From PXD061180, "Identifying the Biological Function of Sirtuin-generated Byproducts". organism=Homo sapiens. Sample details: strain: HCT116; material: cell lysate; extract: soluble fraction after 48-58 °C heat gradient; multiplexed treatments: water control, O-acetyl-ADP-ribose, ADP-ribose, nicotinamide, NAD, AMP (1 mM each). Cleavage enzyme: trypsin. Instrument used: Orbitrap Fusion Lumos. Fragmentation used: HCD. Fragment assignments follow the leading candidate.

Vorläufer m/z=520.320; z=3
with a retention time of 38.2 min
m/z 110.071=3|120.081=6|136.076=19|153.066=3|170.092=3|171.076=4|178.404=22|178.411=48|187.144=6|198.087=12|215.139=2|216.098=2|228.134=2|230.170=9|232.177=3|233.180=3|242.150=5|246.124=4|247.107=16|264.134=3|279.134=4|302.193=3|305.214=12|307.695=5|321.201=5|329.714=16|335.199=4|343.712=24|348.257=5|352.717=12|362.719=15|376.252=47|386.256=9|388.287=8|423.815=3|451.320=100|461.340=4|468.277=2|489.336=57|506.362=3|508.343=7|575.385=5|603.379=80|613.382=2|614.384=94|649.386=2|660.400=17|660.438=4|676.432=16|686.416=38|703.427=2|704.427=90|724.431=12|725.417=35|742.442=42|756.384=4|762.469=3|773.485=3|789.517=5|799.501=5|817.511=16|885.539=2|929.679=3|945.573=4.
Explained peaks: y1 +K(tmtpro) 451.320, y2 +Y 614.384, y2(2+) 307.695, y3 +Q 742.442, b1 +(tmtpro)-A 376.252, b2 +L 489.336, b3 +N 603.379, b4 +T 704.427, b5 +L 817.511, b6 +Q 945.573, y3-H2O 724.431, y3-NH3 725.417, b4-H2O 686.416, b5-H2O 799.501, a1 348.257, a2 461.340, a3 575.385, a4 676.432, a5 789.517, int TL-CO 187.144, int NT-H2O 198.087, int TL 215.139, int NT 216.098, int LN 228.134, int LQ 242.150, immonium Y 136.076, cleaved tag 305.214
Candidate: (tmtpro)-ALNTLQYK(tmtpro), probability 0.99
PTMs: a TMTpro tag on the N-terminus and a TMTpro tag on K8
Molecular formula: C59[13C]14H121N13[15N]4O19
Monoisotopic mass: 1557.9376 Da
Share of listed intensity explained: 72%
Bonds covered: 7 of 7
Measured neutral mass: 1557.938 Da
Order taken from the database: none